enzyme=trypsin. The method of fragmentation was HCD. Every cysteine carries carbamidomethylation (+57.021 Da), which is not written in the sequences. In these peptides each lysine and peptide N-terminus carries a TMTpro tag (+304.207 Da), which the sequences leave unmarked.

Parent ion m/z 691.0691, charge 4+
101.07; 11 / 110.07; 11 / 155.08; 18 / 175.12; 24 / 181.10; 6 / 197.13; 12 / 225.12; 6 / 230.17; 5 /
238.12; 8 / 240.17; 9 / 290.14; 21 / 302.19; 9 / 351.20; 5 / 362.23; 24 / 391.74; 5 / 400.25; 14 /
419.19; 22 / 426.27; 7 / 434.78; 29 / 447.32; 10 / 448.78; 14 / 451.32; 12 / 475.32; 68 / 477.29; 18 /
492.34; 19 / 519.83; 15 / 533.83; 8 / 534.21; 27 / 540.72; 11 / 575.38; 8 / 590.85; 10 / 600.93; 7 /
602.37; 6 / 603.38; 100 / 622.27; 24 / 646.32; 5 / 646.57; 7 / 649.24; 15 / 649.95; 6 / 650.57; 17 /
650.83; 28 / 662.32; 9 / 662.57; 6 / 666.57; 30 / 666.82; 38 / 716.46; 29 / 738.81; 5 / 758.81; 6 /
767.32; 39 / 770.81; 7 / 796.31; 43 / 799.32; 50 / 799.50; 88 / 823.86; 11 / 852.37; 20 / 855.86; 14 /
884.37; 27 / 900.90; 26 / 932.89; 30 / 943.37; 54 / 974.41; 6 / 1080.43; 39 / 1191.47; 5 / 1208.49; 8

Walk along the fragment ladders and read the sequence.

Precursor neutral mass is 2760.247 Da (m/z 691.0691, charge state 4+).

Series: y; read from: C-terminus; start: water plus a proton (19.018):
y1 175.12: +156.10 = R
y2 290.14: +115.02 = D
y3 419.19: +129.05 = E
y4 534.21: +115.02 = D
y5 649.24: +115.03 = D
y6 796.31: +147.07 = F
y7 943.37: +147.06 = F
y8 1080.43: +137.06 = H
y9 1208.49: +128.06 = Q
End of the y ladder to MH+: 1552.76 = an unassigned stretch

b series | from N-terminus | start H+ (1.007):
b1 362.23: +361.22 = G with the terminal +304.21
b2 475.32: +113.09 = L/I
b3 603.38: +128.06 = Q
b4 716.46: +113.08 = L/I

Across the two ladders, b 716.46 to the complement of y 1208.49: 837.31 = an unassigned stretch

The steps fix GLQL[837.31]QHFFDDEDR, where a mass stands for residues that they leave open. I and L are not distinguished.

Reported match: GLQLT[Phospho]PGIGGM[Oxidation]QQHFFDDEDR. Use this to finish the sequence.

837.31: T[Phospho]PGIGGM[Oxidation]Q, 837.309 by calculation
Peptide mass: 2760.254 Da (calculated).

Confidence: 99%
Identified fragments: imm. Q at 101.07 | imm. H at 110.07 | internal PG at 155.08 | y1 at 175.12 | y2 at 290.14 | b1 at 362.23 | y3 at 419.19 | a2 at 447.32 | b2 at 475.32 | y4 at 534.21 | y8++ at 540.72 | a3 at 575.38 | b3 at 603.38 | y16+++ at 622.27 | y5 at 649.24 | precursor-H3PO4++++ at 666.57 | precursor-H3PO4++++ isotope at 666.82 | b4 at 716.46 | y12-CH4SO++ at 738.81 | y13-CH4SO++ at 767.32 | y12++ at 770.81 | y6 at 796.31 | y13++ at 799.32 | b5-H3PO4 at 799.50 | y14-CH4SO++ at 823.86 | y15-CH4SO++ at 852.37 | y14++ at 855.86 | y15++ at 884.37 | y16-CH4SO++ at 900.90 | y16++ at 932.89 | y7 at 943.37 | y17-H3PO4++ at 974.41 | y8 at 1080.43 | y9-NH3 at 1191.47 | y9 at 1208.49